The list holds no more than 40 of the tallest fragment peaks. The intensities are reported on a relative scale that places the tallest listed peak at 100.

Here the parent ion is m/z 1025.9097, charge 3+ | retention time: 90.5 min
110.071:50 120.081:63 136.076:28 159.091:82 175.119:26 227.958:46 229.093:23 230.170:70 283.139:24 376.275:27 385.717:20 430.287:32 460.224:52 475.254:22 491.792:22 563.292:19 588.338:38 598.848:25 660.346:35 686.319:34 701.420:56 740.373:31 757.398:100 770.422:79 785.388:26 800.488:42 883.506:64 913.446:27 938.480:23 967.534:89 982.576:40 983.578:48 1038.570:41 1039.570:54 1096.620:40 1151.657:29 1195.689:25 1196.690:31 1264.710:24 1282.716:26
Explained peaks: 175.119 [y(1)], 563.292 [y(4)], 660.346 [y(5)], 757.398 [y(6)], 967.534 [y(8)], 1038.570 [y(9)], 1151.657 [y(10)], 430.287 [b(2)], 770.422 [b(5)], 883.506 [b(6)], 982.576 [b(7)], 1096.620 [b(8)], 1195.689 [b(9)], 1282.716 [b(10)], 740.373 [y(6)-NH3], 1264.710 [b(10)-H2O], 229.093 [int(NN)], 136.076 [immonium Y], 230.170 [whole tag], 983.578 [b(7) 13C], 1039.570 [y(9) 13C], 1196.690 [b(9) 13C]
Proposed peptides:
1) [+229.1629]-LSPNELVNVSISTNNLLAPLPPPYQR (99%)
Formula: C136[13C]4H228N35[15N]O41
Intensity explained: 58%
Bond coverage: 14 of 25
Source protein: Lethal (3) 72Dn, isoform B (l(3)72Dn, M9PFG1)
Residues: 668-693
Protein's organism: Drosophila melanogaster

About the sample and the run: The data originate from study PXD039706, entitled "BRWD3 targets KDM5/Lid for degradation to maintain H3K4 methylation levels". The specimen is from Drosophila melanogaster. The sample: material: embryos; time: 18-24 h after egg laying; extract: anti-HA immunoprecipitation; mixed conditions: BRWD3-HA IP and Oregon-R control IP, 3 replicates each. enzyme=trypsin. Instrument: Orbitrap Fusion; fragmentation: HCD.